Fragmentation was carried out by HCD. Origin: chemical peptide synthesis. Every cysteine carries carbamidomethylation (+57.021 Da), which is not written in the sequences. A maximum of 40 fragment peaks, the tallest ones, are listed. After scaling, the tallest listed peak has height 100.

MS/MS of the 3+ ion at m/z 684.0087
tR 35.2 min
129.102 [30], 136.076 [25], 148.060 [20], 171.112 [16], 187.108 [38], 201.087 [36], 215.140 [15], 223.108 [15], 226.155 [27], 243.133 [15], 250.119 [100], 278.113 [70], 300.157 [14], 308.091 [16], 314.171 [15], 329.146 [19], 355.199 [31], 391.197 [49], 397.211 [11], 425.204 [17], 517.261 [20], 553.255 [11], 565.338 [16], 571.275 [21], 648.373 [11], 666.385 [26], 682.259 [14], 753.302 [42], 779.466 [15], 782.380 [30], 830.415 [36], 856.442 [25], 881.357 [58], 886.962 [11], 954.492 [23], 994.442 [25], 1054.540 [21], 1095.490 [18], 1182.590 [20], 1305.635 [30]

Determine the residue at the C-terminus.
E = glutamate.

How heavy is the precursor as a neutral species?
It comes to 2049.004 Da, via (m/z − 1.00728) × 3.

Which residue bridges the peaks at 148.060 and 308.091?
Observed difference: 160.031. Matching residue: cysteine (C) with carbamidomethylation. Residue mass: 160.031.

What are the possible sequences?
{"NYIPKEPLTLQARMSCE": "near certain"}

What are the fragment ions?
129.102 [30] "none", 136.076 [25] "immonium Y", 148.060 [20] "y1", 171.112 [16] "none", 187.108 [38] "none", 201.087 [36] "none", 215.140 [15] "internal LT", 223.108 [15] "none", 226.155 [27] "internal PK", 243.133 [15] "none", 250.119 [100] "a2", 278.113 [70] "b2", 300.157 [14] "none", 308.091 [16] "y2", 314.171 [15] "none", 329.146 [19] "none", 355.199 [31] "internal PKE", 391.197 [49] "b3", 397.211 [11] "none", 425.204 [17] "none", 517.261 [20] "none", 553.255 [11] "none", 565.338 [16] "internal PKEPL", 571.275 [21] "none", 648.373 [11] "none", 666.385 [26] "internal PKEPLT", 682.259 [14] "y5", 753.302 [42] "y6", 779.466 [15] "none", 782.380 [30] "none", 830.415 [36] "y14(2+)", 856.442 [25] "none", 881.357 [58] "y7", 886.962 [11] "y15(2+)", 954.492 [23] "none", 994.442 [25] "y8", 1054.540 [21] "none", 1095.490 [18] "y9", 1182.590 [20] "none", 1305.635 [30] "y11"

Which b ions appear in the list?
b2 and b3.

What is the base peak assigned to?
m/z 250.119 is due to a2, that is, the first 2 residues (NY), charge 1+, minus CO.

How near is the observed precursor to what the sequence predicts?
Since the calculated m/z is 684.0081, the error works out to +0.9 ppm.